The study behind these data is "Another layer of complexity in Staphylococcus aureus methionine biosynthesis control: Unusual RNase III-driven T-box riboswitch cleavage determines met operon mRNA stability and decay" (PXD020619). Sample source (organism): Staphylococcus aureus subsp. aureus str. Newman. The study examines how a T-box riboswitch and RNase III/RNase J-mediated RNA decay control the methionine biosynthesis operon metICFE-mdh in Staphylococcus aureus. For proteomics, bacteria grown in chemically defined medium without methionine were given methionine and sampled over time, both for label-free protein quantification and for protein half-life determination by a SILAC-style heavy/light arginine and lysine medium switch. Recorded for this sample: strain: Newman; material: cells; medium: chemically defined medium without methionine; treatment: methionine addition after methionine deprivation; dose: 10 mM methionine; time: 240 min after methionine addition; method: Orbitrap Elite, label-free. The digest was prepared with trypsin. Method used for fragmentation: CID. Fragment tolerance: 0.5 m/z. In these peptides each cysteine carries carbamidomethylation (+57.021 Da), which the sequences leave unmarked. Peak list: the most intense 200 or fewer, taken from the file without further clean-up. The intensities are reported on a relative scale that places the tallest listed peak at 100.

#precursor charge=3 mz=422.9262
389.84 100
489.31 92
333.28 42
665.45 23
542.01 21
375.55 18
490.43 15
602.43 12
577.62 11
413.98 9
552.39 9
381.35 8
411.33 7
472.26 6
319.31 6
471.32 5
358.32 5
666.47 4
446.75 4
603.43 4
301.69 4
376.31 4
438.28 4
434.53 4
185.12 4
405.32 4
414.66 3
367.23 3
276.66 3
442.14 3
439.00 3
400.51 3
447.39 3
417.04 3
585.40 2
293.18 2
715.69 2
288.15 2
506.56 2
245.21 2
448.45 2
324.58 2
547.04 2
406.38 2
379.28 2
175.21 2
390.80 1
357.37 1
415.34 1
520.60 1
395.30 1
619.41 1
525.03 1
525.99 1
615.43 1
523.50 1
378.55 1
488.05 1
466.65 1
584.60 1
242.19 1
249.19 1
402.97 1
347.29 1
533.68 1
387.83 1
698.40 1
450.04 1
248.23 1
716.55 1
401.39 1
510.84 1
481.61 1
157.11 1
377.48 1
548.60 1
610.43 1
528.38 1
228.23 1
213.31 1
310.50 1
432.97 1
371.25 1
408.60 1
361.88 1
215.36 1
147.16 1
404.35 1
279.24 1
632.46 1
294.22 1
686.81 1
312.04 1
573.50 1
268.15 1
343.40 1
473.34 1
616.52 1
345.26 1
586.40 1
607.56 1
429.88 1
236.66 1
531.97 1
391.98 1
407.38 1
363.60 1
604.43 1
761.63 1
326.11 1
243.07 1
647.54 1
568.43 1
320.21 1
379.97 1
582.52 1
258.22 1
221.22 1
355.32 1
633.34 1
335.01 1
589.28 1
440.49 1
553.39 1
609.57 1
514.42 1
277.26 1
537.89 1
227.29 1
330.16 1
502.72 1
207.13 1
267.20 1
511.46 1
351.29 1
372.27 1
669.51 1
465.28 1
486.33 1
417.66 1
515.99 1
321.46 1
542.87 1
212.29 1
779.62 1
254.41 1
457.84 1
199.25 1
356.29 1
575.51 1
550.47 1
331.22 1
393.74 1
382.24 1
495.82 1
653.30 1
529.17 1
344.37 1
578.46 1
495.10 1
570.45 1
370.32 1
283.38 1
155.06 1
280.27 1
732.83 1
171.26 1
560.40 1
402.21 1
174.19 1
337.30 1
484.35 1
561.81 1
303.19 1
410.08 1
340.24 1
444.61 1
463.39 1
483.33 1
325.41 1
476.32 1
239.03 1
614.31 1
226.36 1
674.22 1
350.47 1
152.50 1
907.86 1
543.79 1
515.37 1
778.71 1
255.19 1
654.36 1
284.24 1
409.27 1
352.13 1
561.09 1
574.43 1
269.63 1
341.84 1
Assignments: 489.31: y(4), 602.43: y(5), 301.69: y(5)++, 438.28: b(4), 552.39: b(5), 276.66: b(5)++, 665.45: b(6), 333.28: b(6)++, 389.84: b(7)++, 446.75: b(8)++, 471.32: y(4)-H2O, 585.40: y(5)-NH3, 553.39: b(5) M+1, 586.40: y(5)-NH3 M+1, 603.43: y(5) M+1, 666.47: b(6) M+1
Assignment: ARPINLLNSLR
How sure: 0.99
Modified residues: none
Precursor error: -0.0 ppm
Share of listed intensity explained: 55%
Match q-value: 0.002
Source protein: Phosphoribosylformylglycinamidine synthase subunit PurL (purL, A6QFS7)
Location: 128-138
Observed mass: 1265.757 Da
Termini: one end was not made by the enzyme